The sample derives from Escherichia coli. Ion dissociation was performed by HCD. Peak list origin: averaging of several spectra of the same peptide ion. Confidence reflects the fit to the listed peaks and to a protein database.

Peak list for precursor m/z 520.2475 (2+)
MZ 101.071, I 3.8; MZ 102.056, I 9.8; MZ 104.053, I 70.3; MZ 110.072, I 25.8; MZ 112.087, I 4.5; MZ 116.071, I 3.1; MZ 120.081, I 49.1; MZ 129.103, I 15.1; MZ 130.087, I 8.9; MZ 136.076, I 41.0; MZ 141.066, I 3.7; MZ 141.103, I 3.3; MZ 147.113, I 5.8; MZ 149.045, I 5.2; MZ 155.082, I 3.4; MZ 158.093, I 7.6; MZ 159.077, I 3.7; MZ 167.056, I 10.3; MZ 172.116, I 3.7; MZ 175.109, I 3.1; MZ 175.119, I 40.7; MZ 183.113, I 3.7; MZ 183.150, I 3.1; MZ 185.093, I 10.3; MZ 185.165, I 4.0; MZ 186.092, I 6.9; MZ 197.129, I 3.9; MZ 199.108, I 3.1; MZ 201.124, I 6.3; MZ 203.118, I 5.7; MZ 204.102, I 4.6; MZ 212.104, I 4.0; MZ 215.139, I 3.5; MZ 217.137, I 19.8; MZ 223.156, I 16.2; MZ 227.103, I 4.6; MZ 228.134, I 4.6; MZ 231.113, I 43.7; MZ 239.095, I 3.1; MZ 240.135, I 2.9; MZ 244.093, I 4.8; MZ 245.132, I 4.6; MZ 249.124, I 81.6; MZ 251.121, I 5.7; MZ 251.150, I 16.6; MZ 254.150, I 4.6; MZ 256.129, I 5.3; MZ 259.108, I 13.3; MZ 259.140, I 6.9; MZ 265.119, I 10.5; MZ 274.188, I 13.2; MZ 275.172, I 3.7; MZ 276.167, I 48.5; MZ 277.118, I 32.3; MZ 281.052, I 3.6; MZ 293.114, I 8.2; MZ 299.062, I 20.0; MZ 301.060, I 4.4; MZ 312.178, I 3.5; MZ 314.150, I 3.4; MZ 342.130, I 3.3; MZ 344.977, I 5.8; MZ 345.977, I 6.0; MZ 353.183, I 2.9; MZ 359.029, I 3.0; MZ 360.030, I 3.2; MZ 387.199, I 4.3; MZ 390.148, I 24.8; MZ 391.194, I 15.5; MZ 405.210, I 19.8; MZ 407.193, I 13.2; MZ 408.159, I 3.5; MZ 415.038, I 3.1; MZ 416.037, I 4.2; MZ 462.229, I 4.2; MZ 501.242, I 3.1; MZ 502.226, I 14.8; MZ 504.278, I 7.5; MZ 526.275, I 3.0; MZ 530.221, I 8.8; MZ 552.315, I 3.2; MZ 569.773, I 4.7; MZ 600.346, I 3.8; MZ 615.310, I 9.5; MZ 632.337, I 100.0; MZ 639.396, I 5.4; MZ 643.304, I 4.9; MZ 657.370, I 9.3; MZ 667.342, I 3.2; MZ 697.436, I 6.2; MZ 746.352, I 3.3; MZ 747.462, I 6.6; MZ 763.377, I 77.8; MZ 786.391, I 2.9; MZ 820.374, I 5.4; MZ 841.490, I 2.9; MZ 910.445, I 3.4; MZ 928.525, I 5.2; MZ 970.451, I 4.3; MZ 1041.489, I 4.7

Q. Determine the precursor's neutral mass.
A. The m/z less the proton mass (1.00728), all multiplied by 2, is 1038.480 Da.

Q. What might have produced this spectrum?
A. EFMLNETR
Match confidence: 99%

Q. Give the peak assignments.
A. 632.34 is y(5); 249.12 is a(2); 763.38 is y(6); 104.05 is imm. M; 120.08 is imm. F; 276.17 is y(2); 175.12 is y(1); 277.12 is b(2); 390.15 is b(3)-H2O; 405.21 is y(3); 217.14 is ML-CO internal; 502.23 is y(4)-NH3; 259.11 is b(2)-H2O; 102.06 is a(1); 615.31 is y(5)-NH3; 158.09 is y(1)-NH3; 259.14 is y(2)-NH3; 251.12 is y(4)-H2O^2+; 244.09 is NE internal; 245.13 is ML internal; 228.13 is LN internal; 112.09 is imm. R-NH3; 387.20 is y(3)-H2O; 408.16 is b(3); 910.45 is y(7); 746.35 is y(6)-NH3; 501.24 is y(4)-H2O

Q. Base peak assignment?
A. What appears at m/z 632.337 is y(5), namely the last 5 residues (LNETR), charge 1+.

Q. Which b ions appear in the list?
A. b2 and b3.

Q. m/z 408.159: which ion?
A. What appears at m/z 408.159 is b(3), namely the first 3 residues (EFM), charge 1+.

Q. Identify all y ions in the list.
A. y1, y2, y3, y5, y6 and y7.